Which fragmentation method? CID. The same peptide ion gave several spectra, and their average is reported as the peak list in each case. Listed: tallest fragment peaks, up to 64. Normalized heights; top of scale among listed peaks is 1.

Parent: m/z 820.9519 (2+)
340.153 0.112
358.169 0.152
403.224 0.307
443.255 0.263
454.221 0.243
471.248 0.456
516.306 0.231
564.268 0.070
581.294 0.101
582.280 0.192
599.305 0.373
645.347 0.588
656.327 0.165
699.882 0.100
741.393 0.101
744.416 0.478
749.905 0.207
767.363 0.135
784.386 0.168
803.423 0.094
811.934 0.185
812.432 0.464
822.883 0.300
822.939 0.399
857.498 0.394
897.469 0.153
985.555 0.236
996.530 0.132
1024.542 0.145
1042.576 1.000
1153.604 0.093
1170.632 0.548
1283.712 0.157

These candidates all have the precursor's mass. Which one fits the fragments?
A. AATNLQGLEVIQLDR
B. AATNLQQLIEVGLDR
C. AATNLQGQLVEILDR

Option: C; peptide: AATNLQGQLVEILDR.

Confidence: confident
Identified fragments: y9 = 1042.58 | y5 = 645.35 | y10 = 1170.63 | y6 = 744.42 | p-NH3²⁺ = 812.43 | b5 = 471.25 | y7 = 857.50 | b6 = 599.31 | y3 = 403.22 | a5 = 443.26 | b5-NH3 = 454.22 | y8 = 985.56 | y4 = 516.31 | y13²⁺ = 749.91 | b6-NH3 = 582.28 | p-H2O²⁺ = 811.93 | b8 = 784.39 | b7 = 656.33 | y11 = 1283.71 | b9 = 897.47 | b4 = 358.17 | b8-NH3 = 767.36 | b10 = 996.53 | b4-H2O = 340.15 | b6-H2O = 581.29 | y13-NH3²⁺ = 741.39 | y10-NH3 = 1153.60